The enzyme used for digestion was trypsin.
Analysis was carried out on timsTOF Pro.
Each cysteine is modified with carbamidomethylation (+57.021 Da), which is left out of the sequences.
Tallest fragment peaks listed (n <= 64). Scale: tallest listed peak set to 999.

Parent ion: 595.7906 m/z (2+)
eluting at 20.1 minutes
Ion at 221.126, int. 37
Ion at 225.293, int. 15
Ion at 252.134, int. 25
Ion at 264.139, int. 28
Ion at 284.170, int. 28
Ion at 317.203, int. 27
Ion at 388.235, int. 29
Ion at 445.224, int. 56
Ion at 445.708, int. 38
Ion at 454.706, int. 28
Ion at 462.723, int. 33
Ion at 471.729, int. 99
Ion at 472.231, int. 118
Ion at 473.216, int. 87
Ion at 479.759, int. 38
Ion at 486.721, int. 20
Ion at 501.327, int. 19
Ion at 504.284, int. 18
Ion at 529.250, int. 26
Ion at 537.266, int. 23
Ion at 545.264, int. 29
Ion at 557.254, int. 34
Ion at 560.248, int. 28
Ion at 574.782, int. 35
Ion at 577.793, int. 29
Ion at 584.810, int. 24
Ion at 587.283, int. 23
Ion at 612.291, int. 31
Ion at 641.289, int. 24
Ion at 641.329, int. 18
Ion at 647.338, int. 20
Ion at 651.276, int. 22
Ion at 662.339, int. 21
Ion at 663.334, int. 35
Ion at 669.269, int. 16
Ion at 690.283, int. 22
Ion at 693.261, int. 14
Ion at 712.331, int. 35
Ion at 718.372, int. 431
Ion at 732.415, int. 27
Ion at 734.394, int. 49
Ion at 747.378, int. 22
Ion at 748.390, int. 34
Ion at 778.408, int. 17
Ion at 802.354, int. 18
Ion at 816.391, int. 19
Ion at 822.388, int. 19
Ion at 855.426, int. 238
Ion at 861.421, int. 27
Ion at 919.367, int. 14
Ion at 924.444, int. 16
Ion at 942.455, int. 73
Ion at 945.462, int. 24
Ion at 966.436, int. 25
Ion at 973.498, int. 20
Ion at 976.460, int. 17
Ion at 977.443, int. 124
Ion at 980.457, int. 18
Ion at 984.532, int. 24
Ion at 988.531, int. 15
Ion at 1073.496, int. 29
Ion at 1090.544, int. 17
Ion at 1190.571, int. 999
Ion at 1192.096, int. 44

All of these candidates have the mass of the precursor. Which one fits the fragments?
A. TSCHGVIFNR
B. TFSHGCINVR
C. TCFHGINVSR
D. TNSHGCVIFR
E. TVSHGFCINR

B: TFSHGCINVR.

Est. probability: 0.99
Fragment ions:
y3: 388.24
y6: 718.37
y7: 855.43
y8: 942.46
y8^2: 471.73
y9^2: 545.26
b4: 473.22
y8-H2O: 924.44
y8-H2O^2: 462.72
a2: 221.13
p-NH3^2: 587.28
p: 1190.57
y8^2 isotope: 472.23